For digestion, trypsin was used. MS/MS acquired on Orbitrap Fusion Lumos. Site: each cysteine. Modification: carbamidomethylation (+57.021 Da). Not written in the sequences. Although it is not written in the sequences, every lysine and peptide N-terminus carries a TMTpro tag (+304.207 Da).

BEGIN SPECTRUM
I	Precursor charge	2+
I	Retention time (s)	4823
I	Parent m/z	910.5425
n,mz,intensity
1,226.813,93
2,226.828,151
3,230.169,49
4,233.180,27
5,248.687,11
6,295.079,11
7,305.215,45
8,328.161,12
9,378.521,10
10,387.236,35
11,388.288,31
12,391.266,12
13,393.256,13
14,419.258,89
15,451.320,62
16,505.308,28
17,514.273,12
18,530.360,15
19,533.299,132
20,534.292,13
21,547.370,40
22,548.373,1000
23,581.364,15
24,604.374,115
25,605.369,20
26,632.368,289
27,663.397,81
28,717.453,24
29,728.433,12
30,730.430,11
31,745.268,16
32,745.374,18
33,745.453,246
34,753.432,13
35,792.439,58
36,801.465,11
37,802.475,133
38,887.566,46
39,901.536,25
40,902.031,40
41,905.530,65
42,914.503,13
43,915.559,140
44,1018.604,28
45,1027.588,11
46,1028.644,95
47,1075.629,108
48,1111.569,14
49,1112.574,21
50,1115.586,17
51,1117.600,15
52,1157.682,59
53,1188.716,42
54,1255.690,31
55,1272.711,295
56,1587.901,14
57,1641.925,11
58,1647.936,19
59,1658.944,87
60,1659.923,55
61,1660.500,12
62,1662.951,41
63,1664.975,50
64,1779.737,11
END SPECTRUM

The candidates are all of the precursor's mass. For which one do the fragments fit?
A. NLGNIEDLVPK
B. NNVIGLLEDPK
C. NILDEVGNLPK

Answer: B (NNVIGLLEDPK). Series b and y, matched ions: 4 for A, 17 for B and 4 for C.

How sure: 0.99
Labelled peaks:
305.22,cleaved tag
391.27,a1
419.26,b1
451.32,y1
505.31,a2
530.36,y2-H2O
533.30,b2
548.37,y2
604.37,a3
632.37,b3
663.40,y3
717.45,a4
728.43,b4-NH3
745.45,b4
792.44,y4
802.48,b5
887.57,a6
901.54,p-H2O 2+
902.03,p-NH3 2+
905.53,y5
915.56,b6
1018.60,y6
1028.64,b7
1075.63,y7
1157.68,b8
1188.72,y8
1255.69,b9-NH3
1272.71,b9